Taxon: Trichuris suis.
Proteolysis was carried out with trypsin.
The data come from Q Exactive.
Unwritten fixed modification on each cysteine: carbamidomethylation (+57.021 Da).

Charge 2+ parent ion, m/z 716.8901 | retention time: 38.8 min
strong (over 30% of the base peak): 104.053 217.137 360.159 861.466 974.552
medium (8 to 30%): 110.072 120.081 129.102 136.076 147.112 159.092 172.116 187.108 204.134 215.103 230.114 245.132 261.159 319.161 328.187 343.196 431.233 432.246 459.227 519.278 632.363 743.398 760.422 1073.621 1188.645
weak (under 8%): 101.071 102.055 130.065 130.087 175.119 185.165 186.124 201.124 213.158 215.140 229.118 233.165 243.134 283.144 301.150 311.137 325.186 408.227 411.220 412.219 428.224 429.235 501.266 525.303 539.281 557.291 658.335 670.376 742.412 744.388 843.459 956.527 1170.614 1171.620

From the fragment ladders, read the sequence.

The precursor, m/z 716.8901 with charge state 2+, has neutral mass 1431.766 Da.

From the C-terminus, the y series, with water plus one proton (19.018) as its origin:
y1 147.112: +128.094 = K
y2 204.134: +57.022 = G
y3 319.161: +115.027 = D
y4 432.246: +113.085 = L/I
y5 519.278: +87.032 = S
y6 632.363: +113.085 = L/I
y7 760.422: +128.059 = Q
y8 861.466: +101.044 = T
y9 974.552: +113.086 = L/I
y10 1073.621: +99.069 = V
y11 1188.645: +115.024 = D
Difference between MH+ and the last y ion: 244.13 = a gap that could be F + P, or L/I + M

b ladder from the N-terminus, baseline proton = 1.007:
b2 245.132: +244.125 = a gap that could be F + P, or L/I + M
b3 360.159: +115.027 = D
b4 459.227: +99.068 = V

Together the steps give [gap 244.125]DVLTQLSLDGK, with each open stretch written as its mass. Each L may be isoleucine.

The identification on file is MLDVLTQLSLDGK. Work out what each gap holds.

244.125: ML, 244.125 by calculation
Whole peptide: calculated 1431.764 Da, measured 1431.766.

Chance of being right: 99%
Assigned peaks: {"101.071": "imm. Q", "104.053": "imm. M", "129.102": "y1-H2O", "130.087": "y1-NH3", "147.112": "y1", "185.165": "int VL-CO", "186.124": "y2-H2O", "187.108": "y2-NH3", "201.124": "int LS", "204.134": "y2", "213.158": "int VL", "215.103": "int DV", "215.140": "int LT", "217.137": "a2", "229.118": "int LD", "230.114": "int TQ", "245.132": "b2", "301.150": "y3-H2O", "319.161": "y3", "325.186": "int LTQ-H2O", "328.187": "int LDV", "343.196": "int LTQ", "360.159": "b3", "429.235": "int DVLT", "431.233": "a4", "432.246": "y4", "459.227": "b4", "501.266": "y5-H2O", "519.278": "y5", "632.363": "y6", "742.412": "y7-H2O", "743.398": "y7-NH3", "760.422": "y7", "843.459": "y8-H2O", "861.466": "y8", "974.552": "y9", "1073.621": "y10", "1171.620": "y11-NH3", "1188.645": "y11"}